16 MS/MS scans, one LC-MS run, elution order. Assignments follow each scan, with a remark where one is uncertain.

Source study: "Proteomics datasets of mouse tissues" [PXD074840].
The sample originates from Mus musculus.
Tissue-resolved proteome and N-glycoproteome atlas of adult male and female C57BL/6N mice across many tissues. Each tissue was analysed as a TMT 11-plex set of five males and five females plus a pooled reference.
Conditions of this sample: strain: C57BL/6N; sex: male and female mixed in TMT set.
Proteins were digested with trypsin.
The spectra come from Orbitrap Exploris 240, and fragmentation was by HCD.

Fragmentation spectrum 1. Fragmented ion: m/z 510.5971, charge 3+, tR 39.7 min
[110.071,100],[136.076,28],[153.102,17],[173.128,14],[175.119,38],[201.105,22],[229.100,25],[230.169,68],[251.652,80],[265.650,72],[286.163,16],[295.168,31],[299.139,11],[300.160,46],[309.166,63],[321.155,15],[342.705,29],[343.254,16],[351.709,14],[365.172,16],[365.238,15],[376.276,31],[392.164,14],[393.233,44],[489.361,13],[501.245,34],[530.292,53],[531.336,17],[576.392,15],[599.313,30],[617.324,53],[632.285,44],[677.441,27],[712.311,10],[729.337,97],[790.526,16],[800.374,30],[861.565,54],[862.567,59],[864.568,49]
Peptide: [TMT6plex]-YHSLAPMYYR
Match confidence: 99%
Modifications: a TMT 6/10/11-plex tag on the N-terminus
Mass error: -0.3 ppm
Bonds covered: 8 of 9
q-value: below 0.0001
Ion assignments: 110.071 Imm-H, 136.076 Imm-Y, 175.119 y1, 201.105 internal PM-CO, 229.100 internal PM, 230.169 whole tag, 265.650 b2++, 300.160 b3-H2O++, 309.166 b3++, 321.155 y2-NH3, 365.172 y5++, 365.238 a1, 392.164 internal PMY, 393.233 b1, 501.245 y3, 530.292 b2, 599.313 b3-H2O, 617.324 b3, 632.285 y4, 712.311 y5-NH3, 729.337 y5, 800.374 y6

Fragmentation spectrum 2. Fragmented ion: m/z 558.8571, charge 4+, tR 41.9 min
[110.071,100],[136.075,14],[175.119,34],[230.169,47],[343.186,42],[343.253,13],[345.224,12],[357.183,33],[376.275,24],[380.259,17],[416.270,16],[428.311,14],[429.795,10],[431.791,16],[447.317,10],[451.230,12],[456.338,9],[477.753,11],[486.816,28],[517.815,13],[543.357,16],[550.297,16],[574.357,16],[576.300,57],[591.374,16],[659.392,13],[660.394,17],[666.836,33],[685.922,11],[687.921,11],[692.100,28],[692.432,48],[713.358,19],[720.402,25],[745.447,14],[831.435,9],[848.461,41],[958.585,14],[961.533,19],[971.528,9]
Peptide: [TMT6plex]-K[TMT6plex]ATVNLLGDEK[TMT6plex]K[TMT6plex]
Match confidence: 99%
Modifications: a TMT 6/10/11-plex tag on the N-terminus, a TMT 6/10/11-plex tag on K1, a TMT 6/10/11-plex tag on K11 and a TMT 6/10/11-plex tag on K12
Mass error: -1.4 ppm
Bonds covered: 7 of 11
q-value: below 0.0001
Source protein: Receptor expression-enhancing protein (Reep5, G3X8R0)
Ion assignments: 230.169 whole tag, 376.275 y1, 380.259 b3++, 429.795 b4++, 431.791 y3++, 486.816 b5++, 517.815 y5++, 543.357 b6++, 574.357 y6++, 685.922 b9++, 687.921 y8++

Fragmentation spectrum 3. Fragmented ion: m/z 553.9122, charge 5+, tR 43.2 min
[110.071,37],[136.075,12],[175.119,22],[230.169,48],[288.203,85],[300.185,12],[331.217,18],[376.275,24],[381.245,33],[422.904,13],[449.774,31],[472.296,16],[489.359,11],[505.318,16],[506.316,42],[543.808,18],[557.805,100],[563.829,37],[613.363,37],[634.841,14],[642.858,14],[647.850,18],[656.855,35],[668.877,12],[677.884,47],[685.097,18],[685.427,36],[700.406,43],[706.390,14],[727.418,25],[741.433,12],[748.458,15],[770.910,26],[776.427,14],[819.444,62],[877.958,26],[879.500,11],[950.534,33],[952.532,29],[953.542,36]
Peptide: [TMT6plex]-EILDSRGNPTVEVDLHTAK[TMT6plex]GR
Match confidence: 99%
Modifications: a TMT 6/10/11-plex tag on the N-terminus and a TMT 6/10/11-plex tag on K19
Mass error: +0.3 ppm
Bonds covered: 11 of 20
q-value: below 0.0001
Source protein: Beta-enolase (Eno3, P21550)
Ion assignments: 110.071 Imm-H, 175.119 y1, 230.169 whole tag, 300.185 y6+++, 331.217 a1, 381.245 y5++, 449.774 y6++, 472.296 b2, 506.316 y7++, 557.805 b8++, 563.829 y8++, 613.363 y9++, 647.850 b10-H2O++, 656.855 b10++, 668.877 y10-H2O++, 677.884 y10++, 700.406 b4, 706.390 b11++, 727.418 y11++, 770.910 b12++, 877.958 b14++

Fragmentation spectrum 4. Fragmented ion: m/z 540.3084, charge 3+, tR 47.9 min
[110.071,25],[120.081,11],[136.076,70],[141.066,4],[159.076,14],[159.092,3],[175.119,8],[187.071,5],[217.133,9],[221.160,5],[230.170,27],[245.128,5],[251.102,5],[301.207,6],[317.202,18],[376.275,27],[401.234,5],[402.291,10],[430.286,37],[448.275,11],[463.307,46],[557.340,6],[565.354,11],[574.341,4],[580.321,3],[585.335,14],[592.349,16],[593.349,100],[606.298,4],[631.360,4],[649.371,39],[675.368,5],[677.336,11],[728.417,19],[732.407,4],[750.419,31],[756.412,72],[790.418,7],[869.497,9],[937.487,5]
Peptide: [TMT6plex]-SIYYITGESK[TMT6plex]
Match confidence: 99%
Modifications: a TMT 6/10/11-plex tag on the N-terminus and a TMT 6/10/11-plex tag on K10
Mass error: +0.9 ppm
Bonds covered: 9 of 9
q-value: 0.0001
Source protein: Heat shock protein HSP 90-beta (Hsp90ab1, P11499)
Ion assignments: 136.076 Imm-Y, 141.066 internal TG-H2O, 159.076 internal TG, 187.071 internal GE, 230.170 whole tag, 317.202 b1, 376.275 y1, 402.291 a2, 430.286 b2, 463.307 y2, 565.354 a3, 574.341 y3-H2O, 592.349 y3, 593.349 b3, 631.360 y4-H2O, 649.371 y4, 728.417 a4, 732.407 y5-H2O, 750.419 y5, 756.412 b4, 869.497 b5

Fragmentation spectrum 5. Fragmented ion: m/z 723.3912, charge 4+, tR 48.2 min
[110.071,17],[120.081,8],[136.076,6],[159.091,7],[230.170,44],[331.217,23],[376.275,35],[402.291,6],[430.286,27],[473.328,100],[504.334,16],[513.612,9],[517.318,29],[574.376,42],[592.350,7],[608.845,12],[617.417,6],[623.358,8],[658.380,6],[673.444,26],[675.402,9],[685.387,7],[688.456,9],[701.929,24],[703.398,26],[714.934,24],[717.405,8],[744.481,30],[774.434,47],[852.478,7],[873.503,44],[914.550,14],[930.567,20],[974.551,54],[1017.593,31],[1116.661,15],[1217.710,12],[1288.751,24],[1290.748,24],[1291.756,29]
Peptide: [TMT6plex]-AEK[TMT6plex]ELESHSSWYAPEALQK[TMT6plex]
Match confidence: 90%
Modifications: a TMT 6/10/11-plex tag on the N-terminus, a TMT 6/10/11-plex tag on K3 and a TMT 6/10/11-plex tag on K19
Mass error: -4.3 ppm
Bonds covered: 6 of 18
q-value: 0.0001
Source protein: Stromal interaction molecule 1 (Stim1, P70302)
Ion assignments: 110.071 Imm-H, 136.076 Imm-Y, 159.091 Imm-W, 230.170 whole tag, 376.275 y1, 504.334 y2, 617.417 y3, 623.358 b7++, 688.456 y4, 914.550 y6
Probably co-isolated: [TMT6plex]-TVSWAVTPK[TMT6plex], charge 2, m/z 723.94; its peaks: 430.286 b2, 473.328 y2, 517.318 b3, 574.376 y3, 673.444 y4, 703.398 b4, 744.481 y5, 774.434 b5, 873.503 b6, 974.551 b7, 1017.593 y7, 1116.661 y8

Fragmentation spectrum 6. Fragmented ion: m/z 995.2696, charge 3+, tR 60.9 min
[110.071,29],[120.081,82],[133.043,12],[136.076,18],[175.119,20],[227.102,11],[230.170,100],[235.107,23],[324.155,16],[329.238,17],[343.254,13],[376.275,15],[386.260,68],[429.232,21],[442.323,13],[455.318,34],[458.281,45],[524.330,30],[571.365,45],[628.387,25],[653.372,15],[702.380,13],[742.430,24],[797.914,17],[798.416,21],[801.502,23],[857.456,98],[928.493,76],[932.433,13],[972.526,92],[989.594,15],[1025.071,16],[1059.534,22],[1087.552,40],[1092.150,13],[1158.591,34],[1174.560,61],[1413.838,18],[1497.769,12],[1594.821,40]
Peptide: [TMT6plex]-LVINGK[TMT6plex]PITIFQERDPTNIK[TMT6plex]
Match confidence: 60%
Competing matches: something else [40%]
Ion assignments: 120.081 Imm-F, 230.170 whole tag, 343.254 b1, 376.275 y1, 442.323 b2, 801.502 y5, 989.594 p-NH3+++, 1092.150 b15++

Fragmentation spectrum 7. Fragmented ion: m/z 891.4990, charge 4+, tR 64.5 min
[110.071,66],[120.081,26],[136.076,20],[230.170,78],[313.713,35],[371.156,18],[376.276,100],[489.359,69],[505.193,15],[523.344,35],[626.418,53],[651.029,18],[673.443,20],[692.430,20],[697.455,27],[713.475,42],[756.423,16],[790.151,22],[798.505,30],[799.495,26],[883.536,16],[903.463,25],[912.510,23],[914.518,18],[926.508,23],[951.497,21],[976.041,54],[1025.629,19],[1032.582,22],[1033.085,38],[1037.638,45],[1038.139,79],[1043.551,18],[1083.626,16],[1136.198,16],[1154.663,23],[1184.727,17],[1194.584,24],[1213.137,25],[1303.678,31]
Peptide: [TMT6plex]-WLLQHTEYRPQVAVIC[Carbamidomethyl]GSGLGGLTAHLK[TMT6plex]
Match confidence: 90%
Modifications: a TMT 6/10/11-plex tag on the N-terminus, carbamidomethylation on C16 and a TMT 6/10/11-plex tag on K28
Mass error: +0.6 ppm
Bonds covered: 10 of 27
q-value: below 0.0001
Ion assignments: 110.071 Imm-H, 136.076 Imm-Y, 230.170 whole tag, 313.713 y3++, 376.276 y1, 489.359 y2, 626.418 y3, 651.029 b14+++, 697.455 y4, 798.505 y5, 926.508 b13++, 976.041 b14++, 1025.629 y8, 1032.582 b15++, 1033.085 b15++ M+1, 1213.137 b19++

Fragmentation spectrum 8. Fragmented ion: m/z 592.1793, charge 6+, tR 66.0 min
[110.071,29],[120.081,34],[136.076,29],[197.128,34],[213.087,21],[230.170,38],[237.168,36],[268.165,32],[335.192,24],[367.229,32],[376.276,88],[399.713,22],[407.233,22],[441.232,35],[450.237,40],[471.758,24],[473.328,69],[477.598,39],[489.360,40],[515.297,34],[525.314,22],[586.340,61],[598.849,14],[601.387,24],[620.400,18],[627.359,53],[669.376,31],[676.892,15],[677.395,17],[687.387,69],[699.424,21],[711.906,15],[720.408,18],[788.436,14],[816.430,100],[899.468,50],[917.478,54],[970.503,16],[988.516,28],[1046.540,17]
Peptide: [TMT6plex]-FK[TMT6plex]MPSFGVSAPGK[TMT6plex]PSLEASLEVGAPK[TMT6plex]
Match confidence: 90%
Modifications: a TMT 6/10/11-plex tag on the N-terminus, a TMT 6/10/11-plex tag on K2, a TMT 6/10/11-plex tag on K13 and a TMT 6/10/11-plex tag on K26
Mass error: +0.7 ppm
Bonds covered: 8 of 25
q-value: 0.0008
Source protein: AHNAK nucleoprotein 2 (Ahnak2, A0A7N9VR94)
Ion assignments: 120.081 Imm-F, 230.170 whole tag, 237.168 y2++, 376.276 y1, 473.328 y2, 525.314 b5++, 598.849 b6++, 601.387 y4, 627.359 b7++, 676.892 b8++, 677.395 b8++ M+1, 720.408 b9++

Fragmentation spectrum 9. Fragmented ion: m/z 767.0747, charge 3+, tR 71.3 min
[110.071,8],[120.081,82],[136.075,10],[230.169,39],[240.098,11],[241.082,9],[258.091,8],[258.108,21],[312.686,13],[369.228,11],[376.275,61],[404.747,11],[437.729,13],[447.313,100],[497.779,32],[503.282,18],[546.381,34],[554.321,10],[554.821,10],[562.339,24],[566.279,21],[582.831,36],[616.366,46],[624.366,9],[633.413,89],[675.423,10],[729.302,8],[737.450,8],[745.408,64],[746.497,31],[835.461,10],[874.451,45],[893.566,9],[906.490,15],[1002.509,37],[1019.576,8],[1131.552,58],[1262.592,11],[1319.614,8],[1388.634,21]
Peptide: [TMT6plex]-SWIEEQEMGSFLSVAK[TMT6plex]
Match confidence: 99%
Modifications: a TMT 6/10/11-plex tag on the N-terminus and a TMT 6/10/11-plex tag on K16
Mass error: +2.2 ppm
Bonds covered: 14 of 15
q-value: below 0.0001
Source protein: Cytosol aminopeptidase (Lap3, Q9CPY7)
Ion assignments: 120.081 Imm-F, 230.169 whole tag, 240.098 internal EQ-H2O, 258.108 internal EQ, 376.275 y1, 447.313 y2, 503.282 b2, 546.381 y3, 616.366 b3, 633.413 y4, 745.408 b4, 746.497 y5, 874.451 b5, 893.566 y6, 1002.509 b6, 1131.552 b7, 1262.592 b8, 1319.614 b9, 1388.634 b10-H2O

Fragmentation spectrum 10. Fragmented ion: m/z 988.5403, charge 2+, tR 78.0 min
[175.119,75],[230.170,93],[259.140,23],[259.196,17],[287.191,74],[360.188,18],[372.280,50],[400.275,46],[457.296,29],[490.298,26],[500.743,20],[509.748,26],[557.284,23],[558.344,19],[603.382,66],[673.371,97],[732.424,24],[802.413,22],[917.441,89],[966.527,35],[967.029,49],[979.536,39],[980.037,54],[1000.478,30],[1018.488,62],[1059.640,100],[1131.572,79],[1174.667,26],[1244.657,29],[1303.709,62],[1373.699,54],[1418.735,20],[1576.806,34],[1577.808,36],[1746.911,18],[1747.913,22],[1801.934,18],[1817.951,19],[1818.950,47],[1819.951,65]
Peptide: [TMT6plex]-GLGTDEDTLIEILTTR
Match confidence: 99%
Modifications: a TMT 6/10/11-plex tag on the N-terminus
Mass error: -0.8 ppm
Bonds covered: 13 of 15
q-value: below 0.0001
Source protein: Annexin A1 (Anxa1, P10107)
Ion assignments: 175.119 y1, 230.170 whole tag, 259.140 y2-NH3, 259.196 a1, 287.191 b1, 360.188 y3-NH3, 372.280 a2, 400.275 b2, 457.296 b3, 490.298 y4, 558.344 b4, 603.382 y5, 673.371 b5, 732.424 y6, 802.413 b6, 917.441 b7, 979.536 p-H2O++, 980.037 p-H2O++ M+1, 1000.478 b8-H2O, 1018.488 b8, 1059.640 y9, 1131.572 b9, 1174.667 y10, 1244.657 b10, 1303.709 y11, 1373.699 b11, 1418.735 y12, 1576.806 y14, 1577.808 y14 M+1

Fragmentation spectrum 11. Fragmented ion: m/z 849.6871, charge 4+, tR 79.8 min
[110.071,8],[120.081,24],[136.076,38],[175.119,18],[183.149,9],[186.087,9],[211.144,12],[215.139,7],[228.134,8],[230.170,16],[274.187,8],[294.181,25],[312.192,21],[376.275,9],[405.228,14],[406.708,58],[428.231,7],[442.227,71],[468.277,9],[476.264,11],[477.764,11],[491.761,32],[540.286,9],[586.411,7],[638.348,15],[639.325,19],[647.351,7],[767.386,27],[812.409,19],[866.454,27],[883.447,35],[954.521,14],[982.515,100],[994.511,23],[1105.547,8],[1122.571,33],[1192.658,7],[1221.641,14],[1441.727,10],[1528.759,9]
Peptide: [TMT6plex]-THTQDAVPLTLGQEFSGYVQQVQYAMVR
Match confidence: 99%
Modifications: a TMT 6/10/11-plex tag on the N-terminus
Mass error: +0.3 ppm
Bonds covered: 19 of 27
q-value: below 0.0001
Source protein: Fumarate hydratase, mitochondrial (Fh, P97807)
Ion assignments: 110.071 Imm-H, 120.081 Imm-F, 136.076 Imm-Y, 175.119 y1, 183.149 internal PL-CO, 186.087 internal GQ, 211.144 internal PL, 215.139 internal LT, 228.134 internal VQ, 230.170 whole tag, 274.187 y2, 294.181 internal PLT-H2O, 312.192 internal PLT, 405.228 y3, 406.708 b5++, 442.227 b6++, 468.277 b2, 476.264 y4, 491.761 b7++, 540.286 b8++, 638.348 b10-H2O++, 639.325 y5, 647.351 b10++, 767.386 y6, 812.409 b5, 866.454 y7, 883.447 b6, 954.521 a7, 982.515 b7, 994.511 y8, 1105.547 y9-NH3, 1122.571 y9, 1192.658 b9, 1221.641 y10, 1441.727 y12, 1528.759 y13

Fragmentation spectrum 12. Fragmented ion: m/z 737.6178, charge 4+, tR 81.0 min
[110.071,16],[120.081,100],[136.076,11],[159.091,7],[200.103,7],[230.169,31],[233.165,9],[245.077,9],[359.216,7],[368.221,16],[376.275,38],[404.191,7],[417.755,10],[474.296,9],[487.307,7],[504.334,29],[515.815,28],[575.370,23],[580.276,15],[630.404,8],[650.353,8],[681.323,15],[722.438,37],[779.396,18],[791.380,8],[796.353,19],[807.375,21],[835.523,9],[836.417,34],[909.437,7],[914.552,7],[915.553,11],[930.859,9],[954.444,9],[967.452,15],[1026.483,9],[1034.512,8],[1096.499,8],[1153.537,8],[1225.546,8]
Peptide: [TMT6plex]-FC[Carbamidomethyl]LEGMEESGSEGLDELIFAQK[TMT6plex]
Match confidence: 99%
Modifications: a TMT 6/10/11-plex tag on the N-terminus, carbamidomethylation on C2 and a TMT 6/10/11-plex tag on K22
Mass error: +0.8 ppm
Bonds covered: 11 of 21
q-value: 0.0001
Source protein: Cytosolic non-specific dipeptidase (Cndp2, Q9D1A2)
Ion assignments: 120.081 Imm-F, 200.103 internal AQ, 230.169 whole tag, 245.077 internal DE, 376.275 y1, 487.307 y2-NH3, 504.334 y2, 575.370 y3, 650.353 b3, 722.438 y4, 779.396 b4, 835.523 y5, 836.417 b5, 967.452 b6, 1096.499 b7, 1225.546 b8

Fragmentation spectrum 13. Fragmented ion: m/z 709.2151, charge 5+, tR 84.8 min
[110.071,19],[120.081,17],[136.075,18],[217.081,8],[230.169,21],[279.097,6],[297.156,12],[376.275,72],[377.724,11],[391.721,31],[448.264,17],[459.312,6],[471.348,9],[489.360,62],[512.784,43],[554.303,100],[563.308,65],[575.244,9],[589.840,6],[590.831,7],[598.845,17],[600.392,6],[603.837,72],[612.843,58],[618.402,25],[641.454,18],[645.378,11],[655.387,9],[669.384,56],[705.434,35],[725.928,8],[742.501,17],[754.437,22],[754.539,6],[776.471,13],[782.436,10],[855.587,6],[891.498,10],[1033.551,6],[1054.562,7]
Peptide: [TMT6plex]-SALSGHLETVILGLLK[TMT6plex]TPAQYDASELK[TMT6plex]
Match confidence: 99%
Modifications: a TMT 6/10/11-plex tag on the N-terminus, a TMT 6/10/11-plex tag on K16 and a TMT 6/10/11-plex tag on K27
Mass error: +0.4 ppm
Bonds covered: 16 of 26
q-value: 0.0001
Source protein: Annexin A2 (Anxa2, P07356)
Ion assignments: 110.071 Imm-H, 136.075 Imm-Y, 217.081 internal SE, 230.169 whole tag, 279.097 internal YD, 297.156 internal PAQ, 376.275 y1, 391.721 b6++, 448.264 b7++, 459.312 internal K[TMT6plex]T, 471.348 y2-H2O, 489.360 y2, 512.784 b8++, 554.303 b9-H2O++, 563.308 b9++, 575.244 internal PAQYD, 600.392 y3-H2O, 603.837 b10-H2O++, 612.843 b10++, 618.402 y3, 641.454 internal GLLK[TMT6plex], 645.378 b5, 669.384 b11++, 705.434 y4, 725.928 b12++, 754.437 b13++, 776.471 y5, 782.436 b6, 891.498 y6, 1054.562 y7

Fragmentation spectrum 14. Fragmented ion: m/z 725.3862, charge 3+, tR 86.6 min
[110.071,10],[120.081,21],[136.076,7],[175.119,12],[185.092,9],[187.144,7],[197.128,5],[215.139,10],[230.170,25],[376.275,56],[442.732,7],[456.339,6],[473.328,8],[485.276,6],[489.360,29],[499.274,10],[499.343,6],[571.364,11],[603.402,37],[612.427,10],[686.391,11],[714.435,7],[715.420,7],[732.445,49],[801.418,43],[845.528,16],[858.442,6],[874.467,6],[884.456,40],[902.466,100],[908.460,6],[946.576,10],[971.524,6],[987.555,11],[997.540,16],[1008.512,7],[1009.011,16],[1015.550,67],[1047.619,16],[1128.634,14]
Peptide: [TMT6plex]-ANEVEQMIRDLEASIAR
Match confidence: 60%
Competing matches: [TMT6plex]-AQRLSQETEALGRSQDR [10%]; something else [30%]
The fragments do not clearly separate these candidates.
Ion assignments (top candidate): 175.119 y1, 230.170 whole tag, 874.467 y8, 908.460 b14++
Probably co-isolated: [TMT6plex]-ILDDDTIITTLENLK[TMT6plex], charge 3, m/z 725.76; its peaks: 376.275 y1, 456.339 b2, 489.360 y2, 571.364 b3, 603.402 y3, 686.391 b4, 732.445 y4, 801.418 b5, 845.528 y5, 902.466 b6, 946.576 y6, 1015.550 b7, 1047.619 y7, 1128.634 b8

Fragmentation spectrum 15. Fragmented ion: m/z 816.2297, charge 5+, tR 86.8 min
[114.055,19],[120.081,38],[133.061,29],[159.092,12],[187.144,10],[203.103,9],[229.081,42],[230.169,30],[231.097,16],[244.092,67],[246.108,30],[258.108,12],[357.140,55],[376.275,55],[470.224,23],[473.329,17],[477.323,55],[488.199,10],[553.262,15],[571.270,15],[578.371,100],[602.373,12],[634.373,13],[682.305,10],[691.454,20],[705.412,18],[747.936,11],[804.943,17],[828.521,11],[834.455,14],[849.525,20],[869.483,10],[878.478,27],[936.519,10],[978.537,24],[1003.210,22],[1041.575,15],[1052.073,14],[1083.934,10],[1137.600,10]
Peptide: [Acetyl]-ADQLTEEQIAEFK[TMT6plex]EAFSLFDK[TMT6plex]DGDGTITTK[TMT6plex]
Match confidence: 99%
Modifications: acetylation on the N-terminus, a TMT 6/10/11-plex tag on K13, a TMT 6/10/11-plex tag on K21 and a TMT 6/10/11-plex tag on K30
Mass error: +0.9 ppm
Bonds covered: 16 of 29
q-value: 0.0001
Ion assignments: 114.055 b1, 120.081 Imm-F, 203.103 internal TT, 229.081 b2, 230.169 whole tag, 231.097 internal TE, 244.092 internal DQ, 258.108 internal EQ, 357.140 b3, 376.275 y1, 470.224 b4, 477.323 y2, 488.199 internal TEEQ, 553.262 b5-H2O, 571.270 b5, 578.371 y3, 634.373 internal EFK[TMT6plex], 682.305 b6-H2O, 691.454 y4, 705.412 internal AEFK[TMT6plex], 804.943 y11++, 849.525 y6, 878.478 y12++, 936.519 y19+++, 978.537 y14++, 1003.210 y21+++, 1052.073 y15++

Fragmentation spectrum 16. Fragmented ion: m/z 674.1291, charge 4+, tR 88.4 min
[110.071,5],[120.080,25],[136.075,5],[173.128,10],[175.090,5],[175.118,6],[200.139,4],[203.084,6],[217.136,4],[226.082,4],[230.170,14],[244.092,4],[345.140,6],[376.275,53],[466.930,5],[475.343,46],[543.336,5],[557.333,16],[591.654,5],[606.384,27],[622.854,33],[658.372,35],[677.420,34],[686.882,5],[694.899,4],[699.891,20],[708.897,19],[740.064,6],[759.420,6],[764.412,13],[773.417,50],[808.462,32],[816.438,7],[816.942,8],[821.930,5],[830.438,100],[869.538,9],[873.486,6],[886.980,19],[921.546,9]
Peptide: [TMT6plex]-IRQELPFMATENIIMAMVK[TMT6plex]
Match confidence: 99%
Modifications: a TMT 6/10/11-plex tag on the N-terminus and a TMT 6/10/11-plex tag on K19
Mass error: -0.4 ppm
Bonds covered: 13 of 18
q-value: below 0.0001
Source protein: Adenylosuccinate lyase (Adsl, P54822)
Ion assignments: 120.080 Imm-F, 175.090 internal MA-CO, 203.084 internal MA, 226.082 internal EN-H2O, 230.170 whole tag, 244.092 internal EN, 345.140 internal TEN, 376.275 y1, 475.343 y2, 557.333 b7++, 606.384 y3, 622.854 b8++, 658.372 b9++, 677.420 y4, 699.891 b10-H2O++, 708.897 b10++, 764.412 b11-H2O++, 773.417 b11++, 808.462 y5, 821.930 b12-NH3++, 830.438 b12++, 869.538 b5, 886.980 b13++, 921.546 y6